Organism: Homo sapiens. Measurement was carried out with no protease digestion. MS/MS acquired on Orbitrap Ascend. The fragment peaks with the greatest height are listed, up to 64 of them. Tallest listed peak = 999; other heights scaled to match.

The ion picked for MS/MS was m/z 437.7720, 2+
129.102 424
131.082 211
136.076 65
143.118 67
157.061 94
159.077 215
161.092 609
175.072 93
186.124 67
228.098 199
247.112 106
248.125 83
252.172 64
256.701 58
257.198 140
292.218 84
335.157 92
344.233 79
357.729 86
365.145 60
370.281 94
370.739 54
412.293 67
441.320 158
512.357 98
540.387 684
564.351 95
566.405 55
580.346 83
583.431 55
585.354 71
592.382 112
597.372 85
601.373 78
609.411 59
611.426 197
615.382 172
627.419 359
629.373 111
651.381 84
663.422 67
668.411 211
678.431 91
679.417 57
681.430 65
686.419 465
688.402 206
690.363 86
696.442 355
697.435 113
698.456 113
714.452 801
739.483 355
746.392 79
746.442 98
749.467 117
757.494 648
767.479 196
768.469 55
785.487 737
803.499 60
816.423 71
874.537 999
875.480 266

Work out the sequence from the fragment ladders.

Precursor (2+) at m/z 437.7720: neutral mass 873.529 Da.

Beginning at water plus a proton (19.018), read the y ions from the C-terminus:
y2 161.092: +142.074 = perhaps A + A
y3 248.125: +87.033 = S
y4 335.157: +87.032 = S
y 746.442: +411.285 = a stretch that the mass alone does not identify
Between the last y ion and the whole peptide (MH+): 128.09 = K

In the b series, reading runs from the N-terminus and begins at a proton (1.007):
b2 257.198: +256.191 = perhaps K + K
b3 370.281: +113.083 = L/I
b4 441.320: +71.039 = A
b5 540.387: +99.067 = V
b6 627.419: +87.032 = S
b7 714.452: +87.033 = S
b8 785.487: +71.035 = A
Interval from the last b ion to the full peptide (MH+ less H2O): 71.04 = A

Given the precursor mass, the b ion at 257.198 and the y ion at 746.442 break bonds that are 128.10 apart: K

We match the spectrum to KKLAVSSAA, calculated mass 873.528 Da. The ladders do not distinguish L from I.

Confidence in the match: 99%
Assigned peaks:
ion	m/z
y2	161.09
y3	248.13
y4	335.16
y8	746.44
b2	257.20
b3	370.28
b4	441.32
b5	540.39
b6	627.42
b7	714.45
b7++	357.73
b8	785.49
b6-H2O	609.41
b7-H2O	696.44
b8-H2O	767.48
b8-NH3	768.47
a8	757.49
prec	874.54
int. KLAV	412.29